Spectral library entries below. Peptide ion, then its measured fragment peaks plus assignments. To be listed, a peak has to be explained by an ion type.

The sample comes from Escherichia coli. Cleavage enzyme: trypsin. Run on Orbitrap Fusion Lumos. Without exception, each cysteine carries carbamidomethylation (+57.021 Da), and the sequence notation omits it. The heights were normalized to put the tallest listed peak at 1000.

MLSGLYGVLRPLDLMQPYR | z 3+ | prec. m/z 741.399
175.119 151 y1
185.165 120 internal VL-28
201.123 84 internal LS
213.160 73 internal VL
217.137 587 a2
240.134 63 internal LSG-18
245.131 136 b2
258.145 90 internal LSG
326.171 53 internal PLD
389.185 71 b4
418.208 63 y3-17
779.433 375 y13^2+
807.418 292 y6
860.964 463 y14^2+
946.016 359 y16^2+
989.532 1000 y17^2+
1046.074 137 y18^2+
1132.581 168 y9
Est. probability: 0.99

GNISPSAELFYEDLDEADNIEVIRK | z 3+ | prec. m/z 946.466
157.097 93 internal SP-28
167.082 80 internal SP-18
172.072 1000 b2
185.092 166 internal SP
201.123 294 internal IS
238.119 141 internal PSA-18
256.129 147 internal PSA
257.161 176 a3
285.156 410 b3
288.119 103 internal SAE
303.214 182 y2
314.171 86 internal AEL
354.177 86 b4-18
355.161 383 b4-17
357.177 122 internal NIE
372.188 268 b4
385.172 612 internal PSAE
401.203 123 internal SAEL
408.141 124 internal YED
416.298 162 y3
472.204 175 internal DNIE
498.256 305 internal PSAEL
515.367 201 y4
644.409 347 y5
645.324 237 internal PSAELF
757.493 118 y6
871.535 593 y7
911.446 144 y15^2+
984.980 105 y16^2+
986.561 270 y8
1057.598 389 y9
1186.642 451 y10
1233.607 255 y21^2+
1277.126 79 y22^2+
1277.622 165 y22^2+ isotope
1301.667 494 y11
1414.752 288 y12
1529.778 417 y13
1658.820 371 y14
1821.885 409 y15
1968.950 302 y16
Est. probability: 0.99

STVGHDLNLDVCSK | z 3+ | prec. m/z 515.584
130.086 88 y1-17
133.043 112 imm C(cam)
147.113 111 y1
161.092 373 a2
171.076 73 b2-18
173.128 95 internal TV-28
189.087 328 b2
195.088 182 internal GH
201.123 77 internal TV
216.134 80 y2-18
234.145 287 y2
253.093 73 internal HD
270.145 68 b3-18
290.130 67 b6-18^2+
294.156 123 internal VGH
310.115 151 internal GHD
394.175 646 y3
409.183 170 internal VGHD
493.244 618 y4
597.262 170 b6
600.788 273 y10^2+
608.271 1000 y5
620.786 133 y11-17^2+
629.298 248 y11^2+
670.321 171 y12-17^2+
678.833 324 y12^2+
682.352 66 a7
710.348 222 b7
721.353 280 y6
729.357 70 y13^2+
729.859 70 y13^2+ isotope
818.371 68 y7-17
824.390 361 b8
835.397 179 y7
948.483 120 y8
1046.481 66 y9-17
1063.508 230 y9
Est. probability: 0.99

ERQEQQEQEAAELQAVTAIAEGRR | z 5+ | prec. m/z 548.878
175.119 54 y1
201.087 93 internal EA
240.098 61 internal QE-18
242.150 49 internal LQ
258.108 99 internal QE
327.154 31 b5-18^2+
329.145 38 internal QEA
351.206 55 y6^2+
386.724 141 y7^2+
396.199 32 b3-18
414.210 36 b3
437.248 499 y8^2+
455.704 32 b7-18^2+
464.709 33 b7^2+
465.211 38 b7^2+ isotope
486.783 379 y9^2+
522.302 1000 y10^2+
525.242 34 b4-18
528.739 56 b8^2+
543.252 82 b4
571.294 33 y5-17
577.326 50 y11-18^2+
577.818 187 y11-17^2+
584.254 69 b9-18^2+
586.331 555 y11^2+
588.321 38 y5
593.260 169 b9^2+
619.772 65 b10-18^2+
628.779 137 b10^2+
642.873 303 y12^2+
653.300 53 b5-18
655.291 40 b11-18^2+
655.786 44 b11-17^2+
664.298 124 b11^2+
671.311 138 b5
684.379 41 y6-17
698.885 60 y13-17^2+
707.393 125 y13^2+
707.896 132 y13^2+ isotope
719.814 36 b12-18^2+
728.819 80 b12^2+
729.320 87 b12^2+ isotope
742.913 144 y14^2+
778.432 88 y15^2+
799.369 99 b6
842.951 75 y16^2+
928.412 102 b7
1056.470 61 b8
Est. probability: 0.98